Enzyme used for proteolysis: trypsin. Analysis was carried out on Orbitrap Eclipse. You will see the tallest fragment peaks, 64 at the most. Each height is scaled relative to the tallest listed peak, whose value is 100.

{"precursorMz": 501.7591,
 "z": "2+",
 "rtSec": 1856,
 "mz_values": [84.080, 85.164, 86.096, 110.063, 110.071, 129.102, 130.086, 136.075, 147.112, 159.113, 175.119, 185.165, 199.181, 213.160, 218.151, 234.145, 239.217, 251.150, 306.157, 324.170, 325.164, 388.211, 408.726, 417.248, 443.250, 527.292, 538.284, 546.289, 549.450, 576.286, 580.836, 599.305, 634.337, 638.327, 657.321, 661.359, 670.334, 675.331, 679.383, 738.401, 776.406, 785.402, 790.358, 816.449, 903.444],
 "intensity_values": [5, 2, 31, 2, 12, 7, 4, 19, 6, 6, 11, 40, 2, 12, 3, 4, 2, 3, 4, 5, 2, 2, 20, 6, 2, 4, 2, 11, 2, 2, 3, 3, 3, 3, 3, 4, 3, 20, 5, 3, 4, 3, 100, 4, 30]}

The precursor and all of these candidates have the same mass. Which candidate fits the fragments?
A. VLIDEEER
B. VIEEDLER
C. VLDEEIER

The answer is C, VLDEEIER. Matched b and y ions: 4 for A, 5 for B and 7 for C.

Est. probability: 0.99
Peak annotations: {"175.119": "y1", "417.248": "y3", "546.289": "y4", "675.331": "y5", "790.358": "y6", "903.444": "y7", "213.160": "b2", "657.321": "y5-18", "185.165": "a2", "86.096": "immonium L/I"}